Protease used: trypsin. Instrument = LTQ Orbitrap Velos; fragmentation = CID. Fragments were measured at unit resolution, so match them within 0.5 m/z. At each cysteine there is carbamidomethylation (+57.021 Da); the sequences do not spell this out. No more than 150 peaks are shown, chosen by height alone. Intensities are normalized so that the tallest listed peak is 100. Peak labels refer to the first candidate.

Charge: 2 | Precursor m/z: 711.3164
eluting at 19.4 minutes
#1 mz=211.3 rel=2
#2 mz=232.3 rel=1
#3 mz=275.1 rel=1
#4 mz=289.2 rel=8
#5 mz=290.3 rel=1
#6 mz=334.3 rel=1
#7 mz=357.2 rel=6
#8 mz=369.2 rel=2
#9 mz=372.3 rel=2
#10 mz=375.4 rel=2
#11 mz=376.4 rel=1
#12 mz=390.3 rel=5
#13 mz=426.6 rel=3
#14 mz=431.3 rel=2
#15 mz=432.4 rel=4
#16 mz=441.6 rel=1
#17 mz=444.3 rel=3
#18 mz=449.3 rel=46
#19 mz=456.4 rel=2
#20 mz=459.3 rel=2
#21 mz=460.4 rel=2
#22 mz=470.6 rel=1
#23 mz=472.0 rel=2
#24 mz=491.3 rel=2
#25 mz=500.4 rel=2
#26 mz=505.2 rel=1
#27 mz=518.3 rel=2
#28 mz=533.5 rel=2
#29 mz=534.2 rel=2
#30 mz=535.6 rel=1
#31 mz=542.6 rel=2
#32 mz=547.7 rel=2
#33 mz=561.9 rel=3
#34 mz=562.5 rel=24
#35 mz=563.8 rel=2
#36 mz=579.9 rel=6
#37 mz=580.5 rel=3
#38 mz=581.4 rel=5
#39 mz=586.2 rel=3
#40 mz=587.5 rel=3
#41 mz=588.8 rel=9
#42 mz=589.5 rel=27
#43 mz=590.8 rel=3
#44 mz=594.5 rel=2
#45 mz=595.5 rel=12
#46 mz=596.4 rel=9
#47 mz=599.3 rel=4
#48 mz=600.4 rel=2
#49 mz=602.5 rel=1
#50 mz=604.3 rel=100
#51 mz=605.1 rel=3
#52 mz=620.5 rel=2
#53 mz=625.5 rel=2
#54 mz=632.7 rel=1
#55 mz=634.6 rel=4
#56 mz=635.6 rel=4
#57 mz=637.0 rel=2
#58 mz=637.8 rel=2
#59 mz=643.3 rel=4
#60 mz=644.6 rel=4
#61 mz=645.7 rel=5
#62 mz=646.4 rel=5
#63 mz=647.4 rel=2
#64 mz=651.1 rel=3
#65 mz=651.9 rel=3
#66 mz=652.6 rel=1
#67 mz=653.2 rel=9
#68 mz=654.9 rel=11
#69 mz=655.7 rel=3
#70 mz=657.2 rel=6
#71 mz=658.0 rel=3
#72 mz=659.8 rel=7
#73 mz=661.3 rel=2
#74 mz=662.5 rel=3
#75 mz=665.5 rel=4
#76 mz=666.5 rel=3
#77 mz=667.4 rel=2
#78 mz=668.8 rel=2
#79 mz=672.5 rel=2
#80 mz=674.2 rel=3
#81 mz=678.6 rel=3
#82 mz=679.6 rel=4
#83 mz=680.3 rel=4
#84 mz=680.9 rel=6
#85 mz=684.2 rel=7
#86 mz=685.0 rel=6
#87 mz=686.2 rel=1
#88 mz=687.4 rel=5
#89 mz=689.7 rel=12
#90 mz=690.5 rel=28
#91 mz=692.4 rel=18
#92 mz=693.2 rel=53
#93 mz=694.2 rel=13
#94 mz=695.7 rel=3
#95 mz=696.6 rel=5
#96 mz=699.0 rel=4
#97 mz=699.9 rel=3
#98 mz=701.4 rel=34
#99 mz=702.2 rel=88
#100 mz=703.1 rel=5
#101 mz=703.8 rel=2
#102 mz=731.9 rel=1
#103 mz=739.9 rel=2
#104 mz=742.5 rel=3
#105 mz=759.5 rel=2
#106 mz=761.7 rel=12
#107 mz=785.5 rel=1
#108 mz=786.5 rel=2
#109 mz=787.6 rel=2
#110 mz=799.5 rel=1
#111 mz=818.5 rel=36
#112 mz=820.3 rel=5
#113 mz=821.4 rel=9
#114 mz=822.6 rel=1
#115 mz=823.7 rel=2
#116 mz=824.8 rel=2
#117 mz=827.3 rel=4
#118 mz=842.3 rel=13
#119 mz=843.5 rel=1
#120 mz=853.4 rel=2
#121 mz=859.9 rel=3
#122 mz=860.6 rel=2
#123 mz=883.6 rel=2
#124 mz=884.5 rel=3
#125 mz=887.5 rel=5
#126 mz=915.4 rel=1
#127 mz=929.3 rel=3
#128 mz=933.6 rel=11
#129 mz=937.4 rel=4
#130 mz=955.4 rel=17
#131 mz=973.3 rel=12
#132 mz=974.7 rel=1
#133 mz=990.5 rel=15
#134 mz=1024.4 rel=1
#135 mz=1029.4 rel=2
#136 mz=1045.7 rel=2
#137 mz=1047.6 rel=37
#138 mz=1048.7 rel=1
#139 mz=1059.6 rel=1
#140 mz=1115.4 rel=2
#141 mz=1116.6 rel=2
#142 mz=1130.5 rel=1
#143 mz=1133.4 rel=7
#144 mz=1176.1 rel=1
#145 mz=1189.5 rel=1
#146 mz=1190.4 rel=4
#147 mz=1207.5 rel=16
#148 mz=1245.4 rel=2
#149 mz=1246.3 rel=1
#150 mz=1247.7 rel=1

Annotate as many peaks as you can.
289.2 [y3], 357.2 [b3-H2O], 375.4 [b3], 431.3 [y4-H2O], 449.3 [y4], 562.5 [y5], 595.5 [y12-H2O^2+], 604.3 [b6], 654.9 [y13^2+], 661.3 [b7], 690.5 [y6], 702.2 [parent-H2O^2+], 761.7 [y7], 818.5 [y8], 842.3 [b9-H2O], 860.6 [b9], 933.6 [y9], 955.4 [b10-H2O], 990.5 [y10], 1047.6 [y11], 1048.7 [y11 M+1], 1207.5 [y12]

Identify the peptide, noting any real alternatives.
1. LTCGGDGAQICGGR | 99%

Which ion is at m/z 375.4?
At m/z 375.4: b3, corresponding to the first 3 residues (LTC), charge 1+.

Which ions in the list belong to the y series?
y3, y4, y5, y6, y7, y8, y9, y10, y11, y12 and y13.

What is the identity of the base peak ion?
The annotation at m/z 604.3 is b6, which stands for the first 6 residues (LTCGGD), charge 1+.

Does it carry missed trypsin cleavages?
No, none.